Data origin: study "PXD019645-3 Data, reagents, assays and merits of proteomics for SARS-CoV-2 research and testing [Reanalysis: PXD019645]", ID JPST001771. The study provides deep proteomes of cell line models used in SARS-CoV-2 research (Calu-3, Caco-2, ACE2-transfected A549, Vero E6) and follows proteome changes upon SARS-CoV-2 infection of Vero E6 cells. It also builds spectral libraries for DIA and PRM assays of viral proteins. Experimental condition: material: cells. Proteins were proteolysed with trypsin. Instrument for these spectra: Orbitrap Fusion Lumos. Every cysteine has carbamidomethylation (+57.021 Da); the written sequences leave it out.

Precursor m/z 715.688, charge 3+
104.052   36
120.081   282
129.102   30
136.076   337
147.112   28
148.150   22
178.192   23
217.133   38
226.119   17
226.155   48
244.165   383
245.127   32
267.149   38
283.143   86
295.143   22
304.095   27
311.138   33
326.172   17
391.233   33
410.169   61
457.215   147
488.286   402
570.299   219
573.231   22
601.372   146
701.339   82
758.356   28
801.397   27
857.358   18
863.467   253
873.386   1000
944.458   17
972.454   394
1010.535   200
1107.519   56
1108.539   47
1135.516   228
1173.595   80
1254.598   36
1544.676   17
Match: RGQDLMGDVYFFDIPFPK, high, 99%
Cleavages seen: 13 of 17
Measured neutral mass: 2144.042 Da
Fragment matches:
104.052: imm(M)
120.081: imm(F)
129.102: y1-H2O
136.076: imm(Y)
147.112: y1
217.133: internal PF-CO
226.155: y2-H2O
244.165: y2
245.127: internal PF
267.149: internal FF-CO
283.143: internal YF-CO
295.143: internal FF
304.095: internal MGD
311.138: internal YF
326.172: internal DIP
391.233: y3
410.169: internal FFD
457.215: b4
488.286: y4
570.299: b5
573.231: internal YFFD
601.372: y5
701.339: b6
758.356: b7
863.467: y7
873.386: b8
944.458: a9
972.454: b9
1010.535: y8
1107.519: a10
1135.516: b10
1173.595: y9
1544.676: b13